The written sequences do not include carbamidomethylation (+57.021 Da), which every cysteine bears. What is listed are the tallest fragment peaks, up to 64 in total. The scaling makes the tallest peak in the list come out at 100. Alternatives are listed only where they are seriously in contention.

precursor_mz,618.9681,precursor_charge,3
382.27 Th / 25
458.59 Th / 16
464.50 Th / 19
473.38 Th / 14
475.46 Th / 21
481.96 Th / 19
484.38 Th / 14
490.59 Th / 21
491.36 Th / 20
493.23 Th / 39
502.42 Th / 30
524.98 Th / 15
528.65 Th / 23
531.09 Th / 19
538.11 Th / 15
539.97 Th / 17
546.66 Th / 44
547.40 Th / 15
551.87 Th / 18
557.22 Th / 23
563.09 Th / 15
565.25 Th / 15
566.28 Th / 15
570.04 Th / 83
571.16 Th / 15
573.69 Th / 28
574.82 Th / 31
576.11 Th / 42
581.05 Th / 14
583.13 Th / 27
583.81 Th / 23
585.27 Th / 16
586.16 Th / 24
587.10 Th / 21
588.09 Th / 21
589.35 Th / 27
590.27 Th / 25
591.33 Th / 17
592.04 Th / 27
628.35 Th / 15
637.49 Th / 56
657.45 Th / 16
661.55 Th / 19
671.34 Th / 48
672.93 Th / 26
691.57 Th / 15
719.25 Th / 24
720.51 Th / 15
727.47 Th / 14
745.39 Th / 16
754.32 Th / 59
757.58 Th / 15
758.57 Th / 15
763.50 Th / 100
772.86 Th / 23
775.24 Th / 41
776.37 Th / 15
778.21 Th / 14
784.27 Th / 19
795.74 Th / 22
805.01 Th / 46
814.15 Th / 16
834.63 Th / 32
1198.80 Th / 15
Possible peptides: {"NNTYAPTATSYTPNLAR": 0.99}
Modified residues: none; Calculated mass: 1853.8908 Da; Intensity explained: 25%; Bonds covered: 8 of 16; Protein: Gamma-aminobutyric acid receptor subunit alpha-1 (Gabra1, P62812); Position in protein: 364-380; Species: Mus musculus; Neutral mass: 1853.882 Da
Assigned peaks:
382.27 Th / 25 ?
458.59 Th / 16 ?
464.50 Th / 19 ?
473.38 Th / 14 y4
475.46 Th / 21 ?
481.96 Th / 19 ?
484.38 Th / 14 ?
490.59 Th / 21 ?
491.36 Th / 20 ?
493.23 Th / 39 b4
502.42 Th / 30 b10-H2O^2+
524.98 Th / 15 ?
528.65 Th / 23 ?
531.09 Th / 19 ?
538.11 Th / 15 ?
539.97 Th / 17 ?
546.66 Th / 44 ?
547.40 Th / 15 y10^2+
551.87 Th / 18 ?
557.22 Th / 23 ?
563.09 Th / 15 ?
565.25 Th / 15 ?
566.28 Th / 15 ?
570.04 Th / 83 y5
571.16 Th / 15 y5 iso1
573.69 Th / 28 ?
574.82 Th / 31 ?
576.11 Th / 42 ?
581.05 Th / 14 ?
583.13 Th / 27 ?
583.81 Th / 23 ?
585.27 Th / 16 ?
586.16 Th / 24 ?
587.10 Th / 21 ?
588.09 Th / 21 ?
589.35 Th / 27 ?
590.27 Th / 25 ?
591.33 Th / 17 ?
592.04 Th / 27 ?
628.35 Th / 15 ?
637.49 Th / 56 ?
657.45 Th / 16 ?
661.55 Th / 19 ?
671.34 Th / 48 y6
672.93 Th / 26 ?
691.57 Th / 15 ?
719.25 Th / 24 ?
720.51 Th / 15 ?
727.47 Th / 14 ?
745.39 Th / 16 b7-NH3
754.32 Th / 59 ?
757.58 Th / 15 ?
758.57 Th / 15 ?
763.50 Th / 100 y14^2+
772.86 Th / 23 ?
775.24 Th / 41 ?
776.37 Th / 15 ?
778.21 Th / 14 ?
784.27 Th / 19 ?
795.74 Th / 22 ?
805.01 Th / 46 ?
814.15 Th / 16 y15^2+
834.63 Th / 32 y7
1198.80 Th / 15 ?

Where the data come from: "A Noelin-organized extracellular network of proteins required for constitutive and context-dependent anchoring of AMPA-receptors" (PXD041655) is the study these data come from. Species in the dataset: Mus musculus and Rattus norvegicus. Experimental condition: method: Orbitrap Elite, nanoLC-MS/MS, CID top-10, positive; genotype: wild type; treatment: affinity purification with anti-GluA1-4 antibody mix. Protein digestion was performed with trypsin. Fragmentation mode: CID. Low-resolution MS/MS; allow 0.5 m/z on fragment masses.